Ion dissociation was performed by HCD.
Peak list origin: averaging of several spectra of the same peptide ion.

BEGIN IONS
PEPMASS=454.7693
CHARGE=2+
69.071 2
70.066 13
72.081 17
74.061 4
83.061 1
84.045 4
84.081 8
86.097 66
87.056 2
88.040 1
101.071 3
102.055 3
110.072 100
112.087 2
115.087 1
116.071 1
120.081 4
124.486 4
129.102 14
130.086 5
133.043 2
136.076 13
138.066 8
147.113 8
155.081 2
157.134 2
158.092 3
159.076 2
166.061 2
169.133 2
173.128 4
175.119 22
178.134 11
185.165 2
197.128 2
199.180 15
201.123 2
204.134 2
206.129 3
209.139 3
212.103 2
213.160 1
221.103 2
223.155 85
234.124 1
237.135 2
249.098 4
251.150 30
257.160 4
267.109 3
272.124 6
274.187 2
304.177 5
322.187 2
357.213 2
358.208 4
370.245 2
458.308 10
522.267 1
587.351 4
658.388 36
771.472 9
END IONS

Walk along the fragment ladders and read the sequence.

With m/z 454.7693 and charge 2+, the precursor has a neutral mass of 907.524 Da.

y series | from C-terminus | start H2O + H+ (19.018):
y1 175.119: +156.101 = R
y2 274.187: +99.068 = V
y4 458.308: +184.121 = perhaps A + L/I (order unknown)
y5 587.351: +129.043 = E
y6 658.388: +71.037 = A
y7 771.472: +113.084 = L/I
Step from the last y ion to MH+: 137.06 = H

From a start of one proton (1.007), the b ions read from the N-terminal end:
b2 251.150: +250.143 = perhaps H + L/I (order unknown)
b3 322.187: +71.037 = A
b5 522.267: +200.080 = perhaps A + E, or C + P (order unknown)
Delta mass, final b ion to full peptide (MH+ minus water): 368.25 = a gap, not read here

Across the two ladders, b 522.267 to the complement of y 458.308: 71.04 = A
Across the two ladders, b 522.267 to the complement of y 274.187: 113.08 = L/I

Result: HIAEALVR, 907.524 Da (calculated). Telling L from I takes more than these masses.

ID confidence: 99%
Peaks accounted for: immonium H (110.072); a2 (223.155); immonium L/I (86.097); y6 (658.388); b2 (251.150); y1 (175.119); immonium V (72.081); y4 (458.308); y7 (771.472); int. AEA (272.124); b3-H2O (304.177); immonium E-H2O (84.045); y2-NH3 (257.160); y5 (587.351); immonium E (102.055); y1-NH3 (158.092); int. LV-CO (185.165); immonium R-NH3 (112.087); b3 (322.187); y3-NH3 (370.245); y2 (274.187); b5 (522.267); int. LV (213.160)